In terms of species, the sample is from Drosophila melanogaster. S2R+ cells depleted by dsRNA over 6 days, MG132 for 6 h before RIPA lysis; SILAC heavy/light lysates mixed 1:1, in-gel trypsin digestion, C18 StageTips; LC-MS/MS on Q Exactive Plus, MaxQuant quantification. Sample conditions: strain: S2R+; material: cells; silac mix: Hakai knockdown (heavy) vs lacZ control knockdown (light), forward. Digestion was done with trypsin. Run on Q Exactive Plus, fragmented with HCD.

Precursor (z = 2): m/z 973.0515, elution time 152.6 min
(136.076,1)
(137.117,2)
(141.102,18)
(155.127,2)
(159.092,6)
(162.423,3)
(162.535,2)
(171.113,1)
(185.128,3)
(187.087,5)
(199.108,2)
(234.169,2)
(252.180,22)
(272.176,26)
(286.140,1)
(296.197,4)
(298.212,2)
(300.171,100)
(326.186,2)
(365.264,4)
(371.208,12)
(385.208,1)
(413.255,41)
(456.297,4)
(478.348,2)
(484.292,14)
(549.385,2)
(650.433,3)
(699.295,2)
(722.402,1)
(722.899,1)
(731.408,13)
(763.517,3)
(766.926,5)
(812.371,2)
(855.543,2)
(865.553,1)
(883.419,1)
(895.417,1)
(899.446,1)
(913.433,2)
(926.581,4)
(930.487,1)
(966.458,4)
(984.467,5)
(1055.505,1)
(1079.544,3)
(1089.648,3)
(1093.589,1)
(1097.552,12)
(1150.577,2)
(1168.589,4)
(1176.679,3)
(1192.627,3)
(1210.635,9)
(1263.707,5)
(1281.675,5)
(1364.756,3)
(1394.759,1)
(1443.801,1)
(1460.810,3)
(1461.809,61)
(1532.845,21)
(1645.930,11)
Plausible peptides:
- IWIAPTSSYYLTALIPK[Label:13C(6)15N(2)] [firm]
PTMs: a heavy SILAC label on K17
Molecular formula: C89[13C]6H145N17[15N]2O24
Monoisotopic mass: 1944.0852 Da
Intensity explained: 79%
Cleavages seen: 15 of 16
Protein: Xaa-Pro aminopeptidase ApepP (ApepP, Q9VJG0)
Protein positions: 281-297
Marked peaks:
  136.076 imm. Y
  137.117 y1-18
  155.127 y1
  159.092 imm. W
  171.113 int(PT-28)
  185.128 int(IA)
  199.108 int(PT)
  234.169 y2-18
  252.180 y2
  272.176 a2
  286.140 int(PTS)
  298.212 int(ALI)
  300.171 b2
  365.264 y3
  371.208 int(WIA)
  413.255 b3
  456.297 a4
  478.348 y4
  484.292 b4
  549.385 y5
  650.433 y6
  699.295 int(PTSSYY)
  722.402 y13-18^2+
  722.899 y13-17^2+
  731.408 y13^2+
  763.517 y7
  766.926 y14^2+
  926.581 y8
  1089.648 y9
  1176.679 y10
  1263.707 y11
  1364.756 y12
  1443.801 y13-18
  1461.809 y13
  1532.845 y14
  1645.930 y15